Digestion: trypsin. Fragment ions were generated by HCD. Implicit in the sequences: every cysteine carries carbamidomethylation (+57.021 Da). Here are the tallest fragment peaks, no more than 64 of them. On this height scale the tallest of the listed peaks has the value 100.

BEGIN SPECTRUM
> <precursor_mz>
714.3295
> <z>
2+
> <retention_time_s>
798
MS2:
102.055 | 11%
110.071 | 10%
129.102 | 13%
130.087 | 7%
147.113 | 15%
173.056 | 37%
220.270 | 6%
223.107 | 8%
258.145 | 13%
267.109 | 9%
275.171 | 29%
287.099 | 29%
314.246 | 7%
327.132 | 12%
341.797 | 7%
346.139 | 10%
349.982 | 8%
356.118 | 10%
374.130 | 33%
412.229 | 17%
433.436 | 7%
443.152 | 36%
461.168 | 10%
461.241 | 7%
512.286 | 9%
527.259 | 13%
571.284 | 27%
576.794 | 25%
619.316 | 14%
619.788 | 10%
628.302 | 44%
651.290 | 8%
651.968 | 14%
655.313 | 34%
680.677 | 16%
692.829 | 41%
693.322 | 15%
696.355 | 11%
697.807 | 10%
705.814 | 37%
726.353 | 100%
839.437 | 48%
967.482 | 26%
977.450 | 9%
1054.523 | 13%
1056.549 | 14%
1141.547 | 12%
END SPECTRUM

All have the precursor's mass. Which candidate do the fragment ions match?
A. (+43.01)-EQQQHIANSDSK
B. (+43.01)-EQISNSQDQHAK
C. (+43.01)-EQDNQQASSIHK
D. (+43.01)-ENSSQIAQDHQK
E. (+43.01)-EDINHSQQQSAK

D
Matching b and y ions: 3 for A, 4 for B, 3 for C, 16 for D and 3 for E.

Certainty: 99%
Fragment annotation: 147.113 (y1) | 275.171 (y2) | 412.229 (y3) | 527.259 (y4) | 655.313 (y5) | 726.353 (y6) | 839.437 (y7) | 967.482 (y8) | 1054.523 (y9) | 1141.547 (y10) | 571.284 (y10++) | 628.302 (y11++) | 173.056 (b1) | 287.099 (b2) | 374.130 (b3) | 461.168 (b4) | 129.102 (y1-H2O) | 130.087 (y1-NH3) | 258.145 (y2-NH3) | 619.788 (y11-NH3++) | 356.118 (b3-H2O) | 443.152 (b4-H2O) | 346.139 (a3) | 705.814 (precursor-NH3++) | 102.055 (imm. E) | 110.071 (imm. H)